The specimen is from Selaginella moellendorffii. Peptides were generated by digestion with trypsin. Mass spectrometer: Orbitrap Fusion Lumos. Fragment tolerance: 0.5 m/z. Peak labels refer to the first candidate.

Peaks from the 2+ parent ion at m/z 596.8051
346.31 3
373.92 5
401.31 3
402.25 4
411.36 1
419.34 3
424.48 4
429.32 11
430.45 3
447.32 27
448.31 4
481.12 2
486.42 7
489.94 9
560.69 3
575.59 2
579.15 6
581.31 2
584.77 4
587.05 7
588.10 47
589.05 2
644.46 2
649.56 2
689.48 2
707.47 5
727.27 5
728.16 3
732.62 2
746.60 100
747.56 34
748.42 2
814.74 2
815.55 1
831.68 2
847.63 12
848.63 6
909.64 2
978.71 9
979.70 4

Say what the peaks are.
486.42 (y4) | 746.60 (y6 +PY) | 373.92 (y6^2) | 847.63 (y7 +T) | 424.48 (y7^2) | 978.71 (y8 +M) | 489.94 (y8^2) | 346.31 (b3 +VDM) | 447.32 (b4 +T) | 707.47 (b6 +PY) | 429.32 (b4-H2O) | 689.48 (b6-H2O) | 419.34 (a4) | 588.10 (precursor-H2O^2) | 430.45 (b4-H2O isotope) | 448.31 (b4 isotope) | 747.56 (y6 isotope) | 848.63 (y7 isotope) | 979.70 (y8 isotope)

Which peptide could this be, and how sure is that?
VDMTPYPTLR
Est. probability: 99%